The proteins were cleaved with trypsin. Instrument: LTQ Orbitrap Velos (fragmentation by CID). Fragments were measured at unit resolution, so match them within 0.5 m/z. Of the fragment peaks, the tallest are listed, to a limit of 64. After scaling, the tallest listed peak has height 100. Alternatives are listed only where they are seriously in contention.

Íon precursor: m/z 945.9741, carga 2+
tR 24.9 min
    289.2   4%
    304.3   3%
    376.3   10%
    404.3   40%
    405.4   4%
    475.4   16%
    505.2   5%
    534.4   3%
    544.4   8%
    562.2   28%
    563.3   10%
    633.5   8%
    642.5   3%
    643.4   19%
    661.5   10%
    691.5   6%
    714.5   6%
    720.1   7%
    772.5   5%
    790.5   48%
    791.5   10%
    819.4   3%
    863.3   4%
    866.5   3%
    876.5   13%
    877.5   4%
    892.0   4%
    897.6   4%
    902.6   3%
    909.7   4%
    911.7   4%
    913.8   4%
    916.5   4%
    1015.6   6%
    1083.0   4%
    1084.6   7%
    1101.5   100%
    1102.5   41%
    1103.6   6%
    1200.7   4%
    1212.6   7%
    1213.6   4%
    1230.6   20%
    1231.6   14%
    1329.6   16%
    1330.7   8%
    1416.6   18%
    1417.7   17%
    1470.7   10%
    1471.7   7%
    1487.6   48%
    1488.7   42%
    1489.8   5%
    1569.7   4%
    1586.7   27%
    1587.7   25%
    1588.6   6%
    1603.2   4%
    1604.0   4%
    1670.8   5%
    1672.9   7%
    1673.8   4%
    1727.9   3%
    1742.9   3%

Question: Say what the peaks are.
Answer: 1101.5 (y10), 1487.6 (y14), 790.5 (b5), 1488.7 (y14 iso1), 1102.5 (y10 iso1), 404.3 (b1), 562.2 (y5), 1230.6 (y11), 643.4 (b4-H2O), 1416.6 (y13), 1417.7 (y13 iso1), 475.4 (b2), 1329.6 (y12), 1231.6 (y11 iso1), 876.5 (y8), 661.5 (b4), 1470.7 (y14-NH3), 563.3 (y5 iso1), 791.5 (b5 iso1), 376.3 (a1), 544.4 (b3-H2O), 1330.7 (y12 iso1), 633.5 (a4), 1084.6 (y10-NH3), 1212.6 (y11-H2O), 1471.7 (y14-NH3 iso1), 1015.6 (b7), 691.5 (y6), 772.5 (b5-H2O), 505.2 (y4), 405.4 (b1 iso1), 877.5 (y8 iso1), 289.2 (y2), 1200.7 (b9), 819.4 (y7), 534.4 (a3)

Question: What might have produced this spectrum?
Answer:
1. [iTRAQ8plex]-VASVEPQGQEGSENR (99%)

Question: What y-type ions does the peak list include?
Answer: y2, y4, y5, y6, y7, y8, y10, y11, y12, y13 and y14.

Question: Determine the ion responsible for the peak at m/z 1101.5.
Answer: The ion y10 gives the peak at m/z 1101.5; it corresponds to the last 10 residues (PQGQEGSENR), charge 1+.

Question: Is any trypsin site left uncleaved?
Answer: None were missed.